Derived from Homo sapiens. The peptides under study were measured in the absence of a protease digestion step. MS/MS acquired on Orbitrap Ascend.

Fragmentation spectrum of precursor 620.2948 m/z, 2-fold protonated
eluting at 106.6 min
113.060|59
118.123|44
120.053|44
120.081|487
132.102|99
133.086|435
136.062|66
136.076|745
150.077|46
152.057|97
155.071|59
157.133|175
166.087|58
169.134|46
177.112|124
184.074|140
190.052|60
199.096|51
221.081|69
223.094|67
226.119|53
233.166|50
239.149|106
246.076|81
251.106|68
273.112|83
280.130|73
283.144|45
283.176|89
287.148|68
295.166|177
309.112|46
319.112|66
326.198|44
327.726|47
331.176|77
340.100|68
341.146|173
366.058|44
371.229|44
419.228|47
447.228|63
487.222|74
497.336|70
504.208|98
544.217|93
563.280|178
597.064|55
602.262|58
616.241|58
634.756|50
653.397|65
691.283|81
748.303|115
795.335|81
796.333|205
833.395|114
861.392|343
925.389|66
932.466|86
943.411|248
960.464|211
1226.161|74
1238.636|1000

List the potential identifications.
1) NEHYFGLVNF	0.99

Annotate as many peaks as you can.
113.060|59 ?
118.123|44 ?
120.053|44 ?
120.081|487 imm F
132.102|99 ?
133.086|435 ?
136.062|66 ?
136.076|745 imm Y
150.077|46 ?
152.057|97 ?
155.071|59 ?
157.133|175 ?
166.087|58 y1
169.134|46 ?
177.112|124 ?
184.074|140 ?
190.052|60 ?
199.096|51 ?
221.081|69 ?
223.094|67 ?
226.119|53 ?
233.166|50 ?
239.149|106 ?
246.076|81 ?
251.106|68 ?
273.112|83 ?
280.130|73 y2
283.144|45 ?
283.176|89 ?
287.148|68 ?
295.166|177 ?
309.112|46 ?
319.112|66 ?
326.198|44 ?
327.726|47 ?
331.176|77 ?
340.100|68 ?
341.146|173 ?
366.058|44 ?
371.229|44 ?
419.228|47 ?
447.228|63 ?
487.222|74 ?
497.336|70 ?
504.208|98 ?
544.217|93 b4
563.280|178 y9²⁺
597.064|55 ?
602.262|58 ?
616.241|58 ?
634.756|50 ?
653.397|65 ?
691.283|81 b5
748.303|115 b6
795.335|81 ?
796.333|205 ?
833.395|114 a7
861.392|343 b7
925.389|66 ?
932.466|86 a8
943.411|248 ?
960.464|211 b8
1226.161|74 ?
1238.636|1000 ?

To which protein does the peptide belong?
Ubiquitin carboxyl-terminal hydrolase 12 (USP12, O75317), residues 35 to 44 (shared; other genes: 1).

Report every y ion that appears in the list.
y1, y2 and y9.

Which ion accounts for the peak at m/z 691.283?
m/z 691.283 corresponds to b5, i.e. the first 5 residues (NEHYF), charge 1+.

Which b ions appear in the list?
b4, b5, b6, b7 and b8.